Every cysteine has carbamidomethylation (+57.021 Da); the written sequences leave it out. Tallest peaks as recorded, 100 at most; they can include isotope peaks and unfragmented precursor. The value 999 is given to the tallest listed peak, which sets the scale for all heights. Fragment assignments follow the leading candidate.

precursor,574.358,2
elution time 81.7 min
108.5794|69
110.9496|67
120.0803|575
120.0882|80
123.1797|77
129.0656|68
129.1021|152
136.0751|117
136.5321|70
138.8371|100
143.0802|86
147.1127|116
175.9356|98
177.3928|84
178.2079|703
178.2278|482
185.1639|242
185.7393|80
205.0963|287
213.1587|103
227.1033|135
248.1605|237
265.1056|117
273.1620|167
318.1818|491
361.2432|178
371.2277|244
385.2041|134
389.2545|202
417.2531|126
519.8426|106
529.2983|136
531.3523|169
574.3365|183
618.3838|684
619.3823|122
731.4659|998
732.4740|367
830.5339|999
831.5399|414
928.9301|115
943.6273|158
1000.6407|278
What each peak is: 147.1127 [y1], 248.1605 [y2], 361.2432 [y3], 531.3523 [y5], 618.3838 [y6], 731.4659 [y7], 830.5339 [y8], 943.6273 [y9], 1000.6407 [y10], 205.0963 [b2], 318.1818 [b3], 417.2531 [b4], 129.1021 [y1-H2O], 389.2545 [a4], 185.1639 [int(IV-CO)], 213.1587 [int(IV)], 371.2277 [int(VLSA)], 120.0803 [imm(F)], 619.3823 [y6 iso1], 732.4740 [y7 iso1], 831.5399 [y8 iso1]
Potential peptides: {"FGIVLSAVITK": "99%"}
Modifications: none | Chemical formula: C55H94N12O14 | Monoisotopic mass: 1146.7012 Da | Intensity explained: 69% | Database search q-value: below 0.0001 | From protein: E3 ubiquitin-protein ligase RNF213 (RNF213, Q63HN8) | Species: Homo sapiens | Order not shown by the fragments: A7-V8

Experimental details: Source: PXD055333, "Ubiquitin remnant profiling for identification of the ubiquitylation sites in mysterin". Species sampled: Homo sapiens. Proteins were cut into peptides with trypsin. The fragmentation method was HCD, and the measurements were made on Orbitrap Fusion Lumos.